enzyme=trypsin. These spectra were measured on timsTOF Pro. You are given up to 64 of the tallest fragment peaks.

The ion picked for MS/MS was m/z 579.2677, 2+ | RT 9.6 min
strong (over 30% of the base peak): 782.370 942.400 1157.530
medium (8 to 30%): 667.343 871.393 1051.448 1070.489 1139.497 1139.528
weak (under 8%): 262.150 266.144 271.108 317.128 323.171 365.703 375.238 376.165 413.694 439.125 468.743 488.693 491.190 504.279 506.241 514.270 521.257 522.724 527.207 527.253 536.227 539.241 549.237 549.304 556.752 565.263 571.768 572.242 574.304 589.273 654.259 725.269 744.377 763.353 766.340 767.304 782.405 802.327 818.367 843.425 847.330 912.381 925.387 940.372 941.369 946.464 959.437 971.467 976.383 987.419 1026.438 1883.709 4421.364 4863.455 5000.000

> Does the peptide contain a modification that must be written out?
Yes, the peptide carries carbamidomethylation on C3.

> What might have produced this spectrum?
SKC[Carbamidomethyl]DYELSR
Probability: 0.99
Could also be: none found

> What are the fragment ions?
942.400 [y7] | 1157.530 [p] | 782.370 [y6] | 667.343 [y5] | 1070.489 [y8] | 504.279 [y4] | 925.387 [y7-NH3] | 491.190 [b4] | 375.238 [y3] | 376.165 [b3] | 262.150 [y2] | 654.259 [b5]

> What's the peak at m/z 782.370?
The m/z 782.370 peak is y6, meaning the last 6 residues (DYELSR), charge 1+.

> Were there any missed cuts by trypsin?
1 found, after K2.